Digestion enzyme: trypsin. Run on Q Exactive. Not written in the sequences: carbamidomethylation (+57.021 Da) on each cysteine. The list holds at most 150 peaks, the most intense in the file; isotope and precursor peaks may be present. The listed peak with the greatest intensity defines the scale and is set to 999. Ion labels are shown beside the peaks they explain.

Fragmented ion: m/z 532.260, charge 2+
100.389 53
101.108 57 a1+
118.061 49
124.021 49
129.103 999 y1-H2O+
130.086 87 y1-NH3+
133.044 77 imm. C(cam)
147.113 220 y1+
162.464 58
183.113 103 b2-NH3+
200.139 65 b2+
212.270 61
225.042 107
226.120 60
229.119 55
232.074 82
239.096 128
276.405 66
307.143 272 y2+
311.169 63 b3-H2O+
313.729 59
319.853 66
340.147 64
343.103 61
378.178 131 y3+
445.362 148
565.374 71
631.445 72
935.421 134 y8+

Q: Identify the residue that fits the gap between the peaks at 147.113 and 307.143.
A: Subtraction gives 160.030, which matches the residue mass of cysteine (C) with carbamidomethylation (160.031).

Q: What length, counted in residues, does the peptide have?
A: 9 residues long.

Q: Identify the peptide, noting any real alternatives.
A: KAEVEEACK (prob. 0.99)

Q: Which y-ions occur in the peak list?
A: y1, y2, y3 and y8.

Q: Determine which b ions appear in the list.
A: b2.

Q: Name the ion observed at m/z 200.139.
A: The annotation at m/z 200.139 is b2+, which stands for the first 2 residues (KA), charge 1+.